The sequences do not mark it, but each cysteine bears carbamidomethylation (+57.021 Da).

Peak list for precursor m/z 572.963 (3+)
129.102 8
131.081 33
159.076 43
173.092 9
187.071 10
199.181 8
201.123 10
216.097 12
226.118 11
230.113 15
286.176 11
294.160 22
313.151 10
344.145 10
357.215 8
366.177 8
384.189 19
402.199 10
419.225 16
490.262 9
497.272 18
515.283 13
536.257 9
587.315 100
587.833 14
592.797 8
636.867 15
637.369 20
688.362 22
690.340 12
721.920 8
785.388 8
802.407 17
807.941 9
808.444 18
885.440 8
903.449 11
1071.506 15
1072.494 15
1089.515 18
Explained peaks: 587.315 is y7; 159.076 is b2; 131.081 is a2; 294.160 is y7++; 688.362 is y8; 384.189 is b5-H2O; 497.272 is b6-H2O; 1089.515 is y12; 802.407 is y9; 419.225 is y5; 1072.494 is y12-NH3; 230.113 is b3; 1071.506 is y12-H2O; 515.283 is b6; 216.097 is int. TN; 286.176 is int. TAL; 903.449 is y10; 201.123 is y2-NH3; 402.199 is b5; 187.071 is int. GQ(deam); 313.151 is b4-H2O; 536.257 is y12-H2O++; 173.092 is int. AT; 490.262 is y6; 129.102 is y1-H2O; 357.215 is int. ATAL; 592.797 is y13-H2O++; 885.440 is y10-H2O
Hits: {"SAATALIGQ(deam)TNTPASGGAK": 0.95}
Modified residues: deamidation on Q9
Chemical formula: C71H121N21O28
Calculated monoisotopic mass: 1715.8690 Da
Matched intensity: 78%
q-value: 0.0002
Neutral mass: 1715.867 Da

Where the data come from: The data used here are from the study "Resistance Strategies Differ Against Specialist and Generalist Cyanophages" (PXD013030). Experimental condition: organism: Synechococcus; treatment: cyanophage infection. Digestion protease: trypsin. Fragmentation by HCD; spectra measured on Q Exactive.